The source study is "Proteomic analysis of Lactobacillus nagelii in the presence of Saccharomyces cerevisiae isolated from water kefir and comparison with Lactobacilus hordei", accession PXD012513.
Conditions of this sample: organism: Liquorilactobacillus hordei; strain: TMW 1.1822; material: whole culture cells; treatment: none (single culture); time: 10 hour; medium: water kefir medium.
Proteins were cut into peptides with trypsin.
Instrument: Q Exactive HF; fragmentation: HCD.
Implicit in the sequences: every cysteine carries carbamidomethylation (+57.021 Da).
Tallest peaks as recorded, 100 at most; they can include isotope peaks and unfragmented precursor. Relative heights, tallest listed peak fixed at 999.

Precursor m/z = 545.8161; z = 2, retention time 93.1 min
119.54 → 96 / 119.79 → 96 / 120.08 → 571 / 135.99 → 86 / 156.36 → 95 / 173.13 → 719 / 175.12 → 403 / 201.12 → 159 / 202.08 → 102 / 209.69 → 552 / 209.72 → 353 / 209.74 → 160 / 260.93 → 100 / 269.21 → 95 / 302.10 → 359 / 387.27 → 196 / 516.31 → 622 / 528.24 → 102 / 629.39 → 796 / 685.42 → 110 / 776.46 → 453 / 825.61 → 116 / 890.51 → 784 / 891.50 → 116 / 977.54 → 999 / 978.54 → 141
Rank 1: ISNFLEIVR
Conf.: 99%
Close rivals: -
Mods: none
Elemental formula: C50H83N13O14
Mass error: -0.5 ppm
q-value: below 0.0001
From protein: diphosphomevalonate decarboxylase (BSQ49_04785, A0A3Q8C9C1)
Residues the ladder does not order: I7-V8
Peak identities:
| m/z | ion |
|---|---|
| 120.08 | imm. F |
| 173.13 | a2 |
| 175.12 | y1 |
| 201.12 | b2 |
| 202.08 | int SN |
| 387.27 | y3 |
| 516.31 | y4 |
| 629.39 | y5 |
| 776.46 | y6 |
| 890.51 | y7 |
| 977.54 | y8 |
| 978.54 | y8 13C |